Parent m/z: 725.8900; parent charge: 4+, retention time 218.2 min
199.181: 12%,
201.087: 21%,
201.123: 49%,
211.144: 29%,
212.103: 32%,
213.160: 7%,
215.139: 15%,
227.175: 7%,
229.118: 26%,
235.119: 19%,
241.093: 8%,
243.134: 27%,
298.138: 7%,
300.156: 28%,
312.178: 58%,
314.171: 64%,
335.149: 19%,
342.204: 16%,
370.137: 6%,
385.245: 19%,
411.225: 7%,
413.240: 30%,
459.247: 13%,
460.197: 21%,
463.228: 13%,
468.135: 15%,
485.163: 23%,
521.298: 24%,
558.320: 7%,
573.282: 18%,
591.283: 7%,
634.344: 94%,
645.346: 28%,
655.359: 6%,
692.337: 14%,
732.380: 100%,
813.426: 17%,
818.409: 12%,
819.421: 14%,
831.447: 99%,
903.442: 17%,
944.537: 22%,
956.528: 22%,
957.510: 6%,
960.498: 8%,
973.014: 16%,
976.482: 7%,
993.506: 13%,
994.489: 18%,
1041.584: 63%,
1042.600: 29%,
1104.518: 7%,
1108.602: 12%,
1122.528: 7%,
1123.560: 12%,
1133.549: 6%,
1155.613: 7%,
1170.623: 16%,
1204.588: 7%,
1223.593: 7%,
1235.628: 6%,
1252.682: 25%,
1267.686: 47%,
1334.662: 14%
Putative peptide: LAEVLEAVMPHLDQTPNPLVSSVFHR picked at isotope +1
Assignment confidence: 85%
Also possible: something else (15%)
Marked peaks: 312.178 y2 +HR, 459.247 y3 +F, 558.320 y4 +V, 645.346 y5 +S, 732.380 y6 +S, 831.447 y7 +V, 944.537 y8 +L, 1041.584 y9 +P, 521.298 y9++, 1252.682 y11 +PN, 314.171 b3 +LAE, 413.240 b4 +V, 655.359 b6 +LE, 1235.628 y22-NH3++, 385.245 a4, 201.087 int AE, 201.123 int EV-CO, 211.144 int PL, 212.103 int PN, 213.160 int VL, 215.139 int LE-CO, 229.118 int EV, 235.119 int PH, 243.134 int LE, 300.156 int AEV, 342.204 int EVL, 463.228 int PHLD, 692.337 int PHLDQT

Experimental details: Material from Homo sapiens was analysed. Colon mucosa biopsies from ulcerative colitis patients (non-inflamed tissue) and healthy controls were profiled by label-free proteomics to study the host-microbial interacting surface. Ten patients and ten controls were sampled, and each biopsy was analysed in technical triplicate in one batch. Experimental condition: material: colon mucosa biopsy (sigmoid); clinical group: healthy control; method: nanoLC C18, Q Exactive Plus, positive DDA, label-free. Protein digestion was performed with trypsin. Precursors were fragmented using HCD.